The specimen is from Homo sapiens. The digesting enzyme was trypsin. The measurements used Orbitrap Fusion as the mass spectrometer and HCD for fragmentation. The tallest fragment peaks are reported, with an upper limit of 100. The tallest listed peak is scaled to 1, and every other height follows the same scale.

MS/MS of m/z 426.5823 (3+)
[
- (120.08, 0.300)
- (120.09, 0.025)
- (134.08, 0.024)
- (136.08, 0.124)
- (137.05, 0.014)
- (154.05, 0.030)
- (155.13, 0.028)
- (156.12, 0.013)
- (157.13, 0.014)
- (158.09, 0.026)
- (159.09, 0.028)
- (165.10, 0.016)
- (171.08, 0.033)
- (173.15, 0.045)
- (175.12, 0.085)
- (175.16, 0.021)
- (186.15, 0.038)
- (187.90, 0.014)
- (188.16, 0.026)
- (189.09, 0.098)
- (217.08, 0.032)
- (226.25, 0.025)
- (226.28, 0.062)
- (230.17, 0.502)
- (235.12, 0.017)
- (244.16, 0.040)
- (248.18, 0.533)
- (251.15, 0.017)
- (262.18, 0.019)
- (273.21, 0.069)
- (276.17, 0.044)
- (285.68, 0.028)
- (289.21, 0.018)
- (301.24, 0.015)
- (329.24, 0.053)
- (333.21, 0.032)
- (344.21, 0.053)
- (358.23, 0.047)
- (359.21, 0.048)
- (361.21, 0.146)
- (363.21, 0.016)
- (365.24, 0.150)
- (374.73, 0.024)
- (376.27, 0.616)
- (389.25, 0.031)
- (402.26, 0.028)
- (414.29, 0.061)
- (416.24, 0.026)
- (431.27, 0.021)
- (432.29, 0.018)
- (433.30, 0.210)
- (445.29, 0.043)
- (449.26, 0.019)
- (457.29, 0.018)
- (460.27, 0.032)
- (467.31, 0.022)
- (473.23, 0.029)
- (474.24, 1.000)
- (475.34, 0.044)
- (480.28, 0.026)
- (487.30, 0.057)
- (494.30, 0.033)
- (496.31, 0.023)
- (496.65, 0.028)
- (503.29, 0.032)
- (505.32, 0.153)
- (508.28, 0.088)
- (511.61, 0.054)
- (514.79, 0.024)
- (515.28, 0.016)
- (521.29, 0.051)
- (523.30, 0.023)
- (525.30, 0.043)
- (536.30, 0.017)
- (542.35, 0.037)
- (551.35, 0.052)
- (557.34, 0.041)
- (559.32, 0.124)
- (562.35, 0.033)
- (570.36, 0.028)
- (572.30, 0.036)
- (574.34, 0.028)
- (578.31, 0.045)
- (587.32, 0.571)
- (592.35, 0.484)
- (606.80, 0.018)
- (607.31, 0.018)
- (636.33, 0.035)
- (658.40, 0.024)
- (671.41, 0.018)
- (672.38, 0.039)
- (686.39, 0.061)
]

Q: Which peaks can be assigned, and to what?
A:
376.27 y1 +K[TMT6plex]
505.32 y2 +E
592.35 y3 +S
460.27 y6(2+) +DLV
359.21 b1 +[TMT6plex]-E
474.24 b2 +D
587.32 b3 +L
686.39 b4 +V
487.30 y2-H2O
244.16 y2-H2O(2+)
574.34 y3-H2O
559.32 a3
658.40 a4
189.09 internal SE-CO
217.08 internal SE
230.17 tag ion

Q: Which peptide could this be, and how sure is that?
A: [TMT6plex]-EDLVSEK[TMT6plex] (0.98)

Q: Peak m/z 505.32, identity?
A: The ion observed at m/z 505.32 is y2. It represents the last 2 residues (EK), charge 1+.

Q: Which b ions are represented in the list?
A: b1, b2, b3 and b4.

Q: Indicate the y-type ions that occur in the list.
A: y1, y2, y3 and y6.